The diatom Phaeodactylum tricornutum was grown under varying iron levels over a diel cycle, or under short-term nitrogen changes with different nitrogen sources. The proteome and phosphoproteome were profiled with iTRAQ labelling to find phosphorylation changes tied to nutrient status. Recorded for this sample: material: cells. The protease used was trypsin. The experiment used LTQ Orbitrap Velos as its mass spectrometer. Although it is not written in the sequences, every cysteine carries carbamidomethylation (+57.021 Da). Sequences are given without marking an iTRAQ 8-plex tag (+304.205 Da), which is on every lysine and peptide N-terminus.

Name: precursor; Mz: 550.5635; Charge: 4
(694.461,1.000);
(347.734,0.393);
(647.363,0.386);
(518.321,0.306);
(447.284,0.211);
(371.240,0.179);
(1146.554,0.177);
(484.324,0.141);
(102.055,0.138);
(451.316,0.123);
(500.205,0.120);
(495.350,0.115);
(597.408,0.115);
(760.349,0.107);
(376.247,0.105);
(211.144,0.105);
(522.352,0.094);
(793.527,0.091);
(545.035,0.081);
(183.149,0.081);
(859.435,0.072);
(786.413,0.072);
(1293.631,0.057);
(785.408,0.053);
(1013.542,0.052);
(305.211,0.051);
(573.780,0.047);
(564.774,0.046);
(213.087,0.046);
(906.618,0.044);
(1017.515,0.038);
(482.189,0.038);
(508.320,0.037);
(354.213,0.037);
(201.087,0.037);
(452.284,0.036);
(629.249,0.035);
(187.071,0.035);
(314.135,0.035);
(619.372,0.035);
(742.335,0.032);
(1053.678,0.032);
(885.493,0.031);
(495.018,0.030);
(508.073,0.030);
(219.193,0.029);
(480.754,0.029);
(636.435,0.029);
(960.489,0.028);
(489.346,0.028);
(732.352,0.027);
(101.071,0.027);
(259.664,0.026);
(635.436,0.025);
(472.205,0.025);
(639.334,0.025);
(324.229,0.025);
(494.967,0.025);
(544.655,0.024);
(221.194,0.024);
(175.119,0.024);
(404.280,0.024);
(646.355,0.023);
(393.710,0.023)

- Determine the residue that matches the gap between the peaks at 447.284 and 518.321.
  The gap comes to 71.037. The residue that fits is alanine (A), residue mass 71.037.

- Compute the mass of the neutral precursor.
  The value is 2198.225 Da, the product of (m/z − 1.00728) and 4.

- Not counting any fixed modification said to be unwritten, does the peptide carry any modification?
  The answer is no.

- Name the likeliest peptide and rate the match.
  AAAEPDTGEFLVPLLPVR, 0.99

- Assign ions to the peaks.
  175.119 (y1 +R); 371.240 (y3 +PV); 484.324 (y4 +L); 597.408 (y5 +L); 694.461 (y6 +P); 347.734 (y6(2+)); 793.527 (y7 +V); 906.618 (y8 +L); 1053.678 (y9 +F); 376.247 (b1 +A); 447.284 (b2 +A); 518.321 (b3 +A); 647.363 (b4 +E); 859.435 (b6 +PD); 960.489 (b7 +T); 1017.515 (b8 +G); 1146.554 (b9 +E); 1293.631 (b10 +F); 354.213 (y3-NH3); 619.372 (a4); 183.149 (internal-PL-CO); 187.071 (internal-GE); 201.087 (internal-AE); 211.144 (internal-PL); 213.087 (internal-PD); 314.135 (internal-PDT); 324.229 (internal-PLL); 102.055 (immonium E); 305.211 (intact tag)

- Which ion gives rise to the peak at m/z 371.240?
  At m/z 371.240: y3, corresponding to the last 3 residues (PVR), charge 1+.

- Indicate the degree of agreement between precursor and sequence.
  A theoretical m/z of 550.5636 puts the error at -0.2 ppm.